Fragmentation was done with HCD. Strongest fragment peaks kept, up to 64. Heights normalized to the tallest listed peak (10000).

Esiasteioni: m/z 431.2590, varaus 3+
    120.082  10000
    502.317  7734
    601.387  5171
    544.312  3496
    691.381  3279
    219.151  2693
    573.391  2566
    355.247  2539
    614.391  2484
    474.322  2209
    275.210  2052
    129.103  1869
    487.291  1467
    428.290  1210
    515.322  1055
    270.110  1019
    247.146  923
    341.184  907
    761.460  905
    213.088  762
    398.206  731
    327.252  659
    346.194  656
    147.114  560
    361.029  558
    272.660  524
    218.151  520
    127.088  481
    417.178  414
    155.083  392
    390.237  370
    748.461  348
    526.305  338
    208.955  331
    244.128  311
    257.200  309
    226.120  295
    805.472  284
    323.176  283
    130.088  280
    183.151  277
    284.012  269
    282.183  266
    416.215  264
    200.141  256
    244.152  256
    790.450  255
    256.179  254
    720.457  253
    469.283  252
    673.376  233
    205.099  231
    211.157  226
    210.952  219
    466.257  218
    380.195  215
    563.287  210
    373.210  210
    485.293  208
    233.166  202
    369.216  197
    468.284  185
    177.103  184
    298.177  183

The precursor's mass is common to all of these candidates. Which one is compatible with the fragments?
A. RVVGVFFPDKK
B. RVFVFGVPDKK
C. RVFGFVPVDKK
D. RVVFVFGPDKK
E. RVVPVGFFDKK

D
The counts of b and y ions that match are 7 for A, 8 for B, 4 for C, 15 for D and 5 for E.

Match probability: 99%
Annotated peaks:
m/z 120.082: immonium F
m/z 127.088: int GP-CO
m/z 129.103: y(1)-H2O+
m/z 130.088: y(1)-NH3+
m/z 147.114: y(1)+
m/z 155.083: int GP
m/z 177.103: int FG-CO
m/z 205.099: int FG
m/z 213.088: int PD
m/z 219.151: int VF-CO
m/z 244.152: y(4)++
m/z 247.146: int VF
m/z 256.179: b(2)+
m/z 257.200: y(2)-H2O+
m/z 270.110: int GPD
m/z 272.660: y(5)++
m/z 275.210: y(2)+
m/z 327.252: a(3)+
m/z 341.184: int PDK
m/z 346.194: y(6)++
m/z 355.247: b(3)+
m/z 373.210: y(3)-NH3+
m/z 390.237: y(3)+
m/z 398.206: int GPDK
m/z 417.178: int FGPD
m/z 469.283: y(4)-H2O+
m/z 474.322: a(4)+
m/z 485.293: b(4)-NH3+
m/z 487.291: y(4)+
m/z 502.317: b(4)+
m/z 526.305: y(5)-H2O+
m/z 544.312: y(5)+
m/z 573.391: a(5)+
m/z 601.387: b(5)+
m/z 673.376: y(6)-H2O+
m/z 691.381: y(6)+
m/z 720.457: a(6)+
m/z 748.461: b(6)+
m/z 790.450: y(7)+
m/z 805.472: b(7)+